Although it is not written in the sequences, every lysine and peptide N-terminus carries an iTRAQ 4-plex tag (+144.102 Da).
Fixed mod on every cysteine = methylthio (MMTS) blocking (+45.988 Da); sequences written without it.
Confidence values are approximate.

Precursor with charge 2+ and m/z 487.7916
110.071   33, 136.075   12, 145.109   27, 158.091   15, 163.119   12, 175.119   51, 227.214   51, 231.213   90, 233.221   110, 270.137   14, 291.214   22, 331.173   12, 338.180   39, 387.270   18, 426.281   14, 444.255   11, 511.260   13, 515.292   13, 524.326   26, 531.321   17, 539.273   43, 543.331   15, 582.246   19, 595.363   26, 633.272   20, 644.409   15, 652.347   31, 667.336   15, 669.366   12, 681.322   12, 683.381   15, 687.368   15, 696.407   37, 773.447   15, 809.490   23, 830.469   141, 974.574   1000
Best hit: GELATALR
Estimated confidence: fairly confident
Lower-ranked matches: none in contention
Elemental formula: C39[13C]3H75N12[15N]O13 | Calculated mass: 973.5678 Da | Measured neutral mass: 973.569 Da | Order not fixed by the main ion series: T5-A6
Marked peaks: [(175.119, "y1"), (531.321, "y5"), (644.409, "y6"), (773.447, "y7"), (331.173, "b2"), (444.255, "b3"), (515.292, "b4"), (687.368, "b6"), (158.091, "y1-NH3"), (669.366, "b6-H2O"), (974.574, "p"), (145.109, "intact tag")]
Apparently also in the isolation window: EHGALLTAHLVR [z=3] - y3 387.270, y4 524.326, y5 595.363, b5 652.347, y6 696.407, y7 809.490

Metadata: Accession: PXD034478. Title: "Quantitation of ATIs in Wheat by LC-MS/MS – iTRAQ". Species in the dataset: Triticum aestivum and Triticum turgidum subsp. durum. The enzyme used for digestion was trypsin. Data were collected on Q Exactive HF.